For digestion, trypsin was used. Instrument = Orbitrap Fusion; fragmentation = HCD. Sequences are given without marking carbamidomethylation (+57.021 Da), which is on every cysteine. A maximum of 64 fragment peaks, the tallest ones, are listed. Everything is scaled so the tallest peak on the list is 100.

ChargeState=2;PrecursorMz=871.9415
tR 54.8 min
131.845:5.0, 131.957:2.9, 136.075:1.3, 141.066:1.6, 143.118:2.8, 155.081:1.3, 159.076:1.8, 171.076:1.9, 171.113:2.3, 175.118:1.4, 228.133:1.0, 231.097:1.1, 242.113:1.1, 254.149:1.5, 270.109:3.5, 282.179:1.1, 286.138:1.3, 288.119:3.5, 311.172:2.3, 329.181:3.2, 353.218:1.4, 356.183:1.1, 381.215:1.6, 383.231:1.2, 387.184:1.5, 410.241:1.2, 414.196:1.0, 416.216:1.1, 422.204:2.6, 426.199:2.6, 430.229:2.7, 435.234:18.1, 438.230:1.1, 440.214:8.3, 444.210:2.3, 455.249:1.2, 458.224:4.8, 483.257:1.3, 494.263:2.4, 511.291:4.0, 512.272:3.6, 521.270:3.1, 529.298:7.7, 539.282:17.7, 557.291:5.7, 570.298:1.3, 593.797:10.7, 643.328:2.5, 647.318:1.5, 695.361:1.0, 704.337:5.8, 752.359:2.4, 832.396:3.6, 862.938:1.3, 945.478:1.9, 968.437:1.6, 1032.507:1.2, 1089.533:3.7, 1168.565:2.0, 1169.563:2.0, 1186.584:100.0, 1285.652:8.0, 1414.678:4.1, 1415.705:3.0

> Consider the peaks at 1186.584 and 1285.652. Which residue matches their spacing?
gap=99.068; residue=valine (V); residue mass=99.068

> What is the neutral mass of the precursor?
1741.868 Da = 2 × (m/z − 1.00728).

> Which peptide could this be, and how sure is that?
GLGTEVPGSLQGPDPYR - 0.99

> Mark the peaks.
136.075 [Imm-Y], 141.066 [internal GT-H2O], 143.118 [a(2)+], 155.081 [internal PG], 159.076 [internal GT], 171.113 [b(2)+], 175.118 [y(1)+], 228.133 [b(3)+], 231.097 [internal TE], 242.113 [internal PGS], 254.149 [internal VPG], 270.109 [internal GPD], 288.119 [internal GTE], 311.172 [b(4)-H2O+], 329.181 [b(4)+], 387.184 [internal GTEV], 430.229 [a(5)+], 435.234 [y(3)+], 440.214 [b(5)-H2O+], 458.224 [b(5)+], 483.257 [internal PGSLQ], 529.298 [a(6)+], 539.282 [b(6)-H2O+], 557.291 [b(6)+], 593.797 [y(11)++], 643.328 [y(12)++], 647.318 [y(5)+], 704.337 [y(6)+], 832.396 [y(7)+], 862.938 [precursor-H2O++], 945.478 [y(8)+], 1032.507 [y(9)+], 1089.533 [y(10)+], 1168.565 [y(11)-H2O+], 1169.563 [y(11)-NH3+], 1186.584 [y(11)+], 1285.652 [y(12)+], 1414.678 [y(13)+]

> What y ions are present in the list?
y1, y3, y5, y6, y7, y8, y9, y10, y11, y12 and y13.

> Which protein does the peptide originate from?
Transmembrane protein 205 (Tmem205, A6JNV8), residues 125 to 141 (shared; other genes: 1).

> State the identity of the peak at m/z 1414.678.
m/z 1414.678: y(13)+, the last 13 residues (EVPGSLQGPDPYR), charge 1+.